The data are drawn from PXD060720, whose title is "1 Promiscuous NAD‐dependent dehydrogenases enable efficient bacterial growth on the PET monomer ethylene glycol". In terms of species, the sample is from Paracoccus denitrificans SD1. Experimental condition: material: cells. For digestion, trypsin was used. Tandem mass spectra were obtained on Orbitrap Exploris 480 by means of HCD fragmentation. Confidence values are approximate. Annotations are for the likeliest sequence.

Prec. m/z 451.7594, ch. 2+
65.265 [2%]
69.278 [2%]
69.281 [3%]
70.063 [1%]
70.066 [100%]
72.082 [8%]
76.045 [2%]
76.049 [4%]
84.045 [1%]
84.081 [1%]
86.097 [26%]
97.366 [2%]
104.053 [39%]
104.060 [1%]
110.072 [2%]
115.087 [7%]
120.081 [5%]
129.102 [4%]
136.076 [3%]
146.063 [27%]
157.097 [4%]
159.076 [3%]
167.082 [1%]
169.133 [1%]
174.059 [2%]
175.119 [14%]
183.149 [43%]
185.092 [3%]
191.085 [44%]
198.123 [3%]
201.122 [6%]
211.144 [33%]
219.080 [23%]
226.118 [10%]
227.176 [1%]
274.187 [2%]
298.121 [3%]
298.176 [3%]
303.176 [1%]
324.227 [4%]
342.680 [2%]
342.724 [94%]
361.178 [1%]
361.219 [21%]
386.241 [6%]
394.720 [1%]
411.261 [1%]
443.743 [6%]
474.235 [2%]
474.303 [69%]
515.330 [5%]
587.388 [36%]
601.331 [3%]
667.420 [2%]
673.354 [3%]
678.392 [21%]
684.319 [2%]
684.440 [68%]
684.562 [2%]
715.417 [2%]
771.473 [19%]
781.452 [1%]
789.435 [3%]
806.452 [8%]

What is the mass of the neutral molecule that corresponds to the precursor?
The value is 901.504 Da, the product of (m/z − 1.00728) and 2.

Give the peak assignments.
175.119 [y1 +R], 274.187 [y2 +V], 361.219 [y3 +S], 474.303 [y4 +L], 587.388 [y5 +L], 684.440 [y6 +P], 342.724 [y6^2+], 771.473 [y7 +S], 386.241 [y7^2+], 219.080 [b2 +MS], 667.420 [y6-NH3], 298.121 [b3-H2O], 191.085 [a2], 157.097 [SP-CO internal], 167.082 [SP-H2O internal], 183.149 [PL-CO internal], 185.092 [SP internal], 201.122 [LS internal], 211.144 [PL internal], 227.176 [LL internal], 298.176 [SPL internal], 324.227 [PLL internal], 411.261 [SPLL internal], 70.066 [Imm-P], 72.082 [Imm-V], 86.097 [Imm-L/I], 104.053 [Imm-M]

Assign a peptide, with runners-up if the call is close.
MSPLLSVR
Est. probability: 99%
Runners-up: none in contention

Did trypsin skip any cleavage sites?
None present.

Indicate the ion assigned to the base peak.
mz=70.066; ion=Imm-P; description=the immonium ion of proline